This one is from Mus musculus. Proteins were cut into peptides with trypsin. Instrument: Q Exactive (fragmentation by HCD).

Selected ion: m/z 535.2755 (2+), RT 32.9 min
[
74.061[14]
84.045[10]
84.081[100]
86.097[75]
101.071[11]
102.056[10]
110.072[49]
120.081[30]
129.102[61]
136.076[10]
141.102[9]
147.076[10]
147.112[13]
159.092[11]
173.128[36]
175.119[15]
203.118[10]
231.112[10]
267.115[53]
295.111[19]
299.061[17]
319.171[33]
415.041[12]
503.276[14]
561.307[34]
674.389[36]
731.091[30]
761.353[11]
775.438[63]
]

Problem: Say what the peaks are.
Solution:
175.119	y(1) +R
319.171	y(3) +GS
561.307	y(4) +K(+114.04)
674.389	y(5) +L
775.438	y(6) +T
295.111	b(2) +M(+15.99)F
231.112	b(2)-CH4SO
267.115	a(2)
503.276	precursor-CH4SO 2+
74.061	imm(T)
86.097	imm(L/I)
120.081	imm(F)

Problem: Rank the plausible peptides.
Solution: M(+15.99)FTLK(+114.04)GSR (high, 99%)

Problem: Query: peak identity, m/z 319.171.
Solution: Identity of m/z 319.171: y(3) - the last 3 residues (GSR), charge 1+.

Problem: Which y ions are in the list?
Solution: y1, y3, y4, y5 and y6.